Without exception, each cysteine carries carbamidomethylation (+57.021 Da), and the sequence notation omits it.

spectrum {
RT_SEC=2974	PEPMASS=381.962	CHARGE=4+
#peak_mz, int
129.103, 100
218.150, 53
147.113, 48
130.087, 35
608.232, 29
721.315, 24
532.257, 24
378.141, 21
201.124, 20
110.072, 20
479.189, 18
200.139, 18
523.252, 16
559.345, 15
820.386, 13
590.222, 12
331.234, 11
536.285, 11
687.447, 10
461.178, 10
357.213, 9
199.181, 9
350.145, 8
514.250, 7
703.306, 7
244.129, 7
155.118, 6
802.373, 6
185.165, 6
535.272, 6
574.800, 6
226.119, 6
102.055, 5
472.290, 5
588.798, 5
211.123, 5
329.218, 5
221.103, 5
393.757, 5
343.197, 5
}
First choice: EEHTELVKDLIAK
Posterior probability: 99%
Alternatives: n/a
Mods: none; Elemental formula: C67H113N17O23; Calculated monoisotopic mass: 1523.8195 Da; Share of listed intensity explained: 79%; Bonds covered: 6 of 12; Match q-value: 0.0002; Protein: (R)-2-hydroxyisocaproyl-CoA dehydratase beta subunit (hadC, Q5U923); Protein's organism: Clostridioides difficile
Peak annotations: {"y1": 147.11, "y2": 218.15, "y3": 331.23, "y5": 559.35, "y6": 687.45, "y7(2+)": 393.76, "y1-H2O": 129.10, "y1-NH3": 130.09, "y2-H2O": 200.14, "y2-NH3": 201.12, "b3-H2O": 378.14, "b4-H2O": 479.19, "b5-H2O": 608.23, "b6-H2O": 721.32, "b7-H2O": 820.39, "b9-H2O(2+)": 532.26, "b10-H2O(2+)": 588.80, "a1": 102.06, "int KD": 244.13, "int VKD": 343.20, "int KDL": 357.21, "H immonium": 110.07}

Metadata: Organism(s): Clostridioides difficile 630. Sample details: strain: 630; material: spores; extract: total spore proteins, urea 8 M. enzyme=trypsin. Mass spectrometer: Q Exactive HF. Fragmentation method: HCD.